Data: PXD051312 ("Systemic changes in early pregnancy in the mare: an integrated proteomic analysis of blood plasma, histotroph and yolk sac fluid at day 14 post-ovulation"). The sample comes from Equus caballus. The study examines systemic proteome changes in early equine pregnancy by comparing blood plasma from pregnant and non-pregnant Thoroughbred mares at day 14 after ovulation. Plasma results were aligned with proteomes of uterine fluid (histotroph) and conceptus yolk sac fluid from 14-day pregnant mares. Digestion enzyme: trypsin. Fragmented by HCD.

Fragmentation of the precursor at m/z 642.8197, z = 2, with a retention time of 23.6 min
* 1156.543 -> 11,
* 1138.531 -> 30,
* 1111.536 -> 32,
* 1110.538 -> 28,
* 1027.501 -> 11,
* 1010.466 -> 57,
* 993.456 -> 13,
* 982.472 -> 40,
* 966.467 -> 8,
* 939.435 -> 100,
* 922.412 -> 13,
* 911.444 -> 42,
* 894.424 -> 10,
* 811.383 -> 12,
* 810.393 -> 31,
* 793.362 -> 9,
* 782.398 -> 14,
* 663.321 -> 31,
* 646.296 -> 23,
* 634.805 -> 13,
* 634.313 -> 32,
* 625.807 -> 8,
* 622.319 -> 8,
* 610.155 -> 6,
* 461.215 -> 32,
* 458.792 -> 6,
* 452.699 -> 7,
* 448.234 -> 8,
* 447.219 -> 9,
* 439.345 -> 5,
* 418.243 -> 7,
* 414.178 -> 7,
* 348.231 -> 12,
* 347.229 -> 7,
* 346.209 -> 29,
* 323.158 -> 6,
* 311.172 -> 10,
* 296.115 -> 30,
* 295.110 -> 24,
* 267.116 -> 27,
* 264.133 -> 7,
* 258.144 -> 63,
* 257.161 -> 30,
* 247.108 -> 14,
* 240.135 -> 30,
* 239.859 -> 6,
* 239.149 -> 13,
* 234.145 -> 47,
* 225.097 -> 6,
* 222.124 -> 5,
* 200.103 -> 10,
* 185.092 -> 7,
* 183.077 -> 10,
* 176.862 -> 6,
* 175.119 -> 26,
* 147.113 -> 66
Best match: QYRSQFEAQK (99%)
Modified residues: none; Molecular formula: C56H85N17O18; Calculated monoisotopic mass: 1283.6258 Da; Intensity explained: 65%; Observed mass: 1283.625 Da
Interpreted peaks:
* 1156.543 -> 11 "n/a",
* 1138.531 -> 30 "b9",
* 1111.536 -> 32 "a9 iso1",
* 1110.538 -> 28 "a9",
* 1027.501 -> 11 "n/a",
* 1010.466 -> 57 "b8",
* 993.456 -> 13 "b8-NH3",
* 982.472 -> 40 "a8",
* 966.467 -> 8 "n/a",
* 939.435 -> 100 "b7",
* 922.412 -> 13 "b7-NH3",
* 911.444 -> 42 "a7",
* 894.424 -> 10 "n/a",
* 811.383 -> 12 "n/a",
* 810.393 -> 31 "b6",
* 793.362 -> 9 "b6-NH3",
* 782.398 -> 14 "a6",
* 663.321 -> 31 "b5",
* 646.296 -> 23 "b5-NH3",
* 634.805 -> 13 "n/a",
* 634.313 -> 32 "p-NH3^2+",
* 625.807 -> 8 "n/a",
* 622.319 -> 8 "y5",
* 610.155 -> 6 "n/a",
* 461.215 -> 32 "b7-H2O^2+",
* 458.792 -> 6 "n/a",
* 452.699 -> 7 "n/a",
* 448.234 -> 8 "b3",
* 447.219 -> 9 "n/a",
* 439.345 -> 5 "n/a",
* 418.243 -> 7 "n/a",
* 414.178 -> 7 "n/a",
* 348.231 -> 12 "n/a",
* 347.229 -> 7 "n/a",
* 346.209 -> 29 "y3",
* 323.158 -> 6 "b5-H2O^2+",
* 311.172 -> 10 "n/a",
* 296.115 -> 30 "n/a",
* 295.110 -> 24 "n/a",
* 267.116 -> 27 "n/a",
* 264.133 -> 7 "a2",
* 258.144 -> 63 "y2-NH3",
* 257.161 -> 30 "y2-H2O",
* 247.108 -> 14 "n/a",
* 240.135 -> 30 "n/a",
* 239.859 -> 6 "n/a",
* 239.149 -> 13 "n/a",
* 234.145 -> 47 "n/a",
* 225.097 -> 6 "n/a",
* 222.124 -> 5 "n/a",
* 200.103 -> 10 "int. AQ",
* 185.092 -> 7 "n/a",
* 183.077 -> 10 "n/a",
* 176.862 -> 6 "n/a",
* 175.119 -> 26 "n/a",
* 147.113 -> 66 "y1"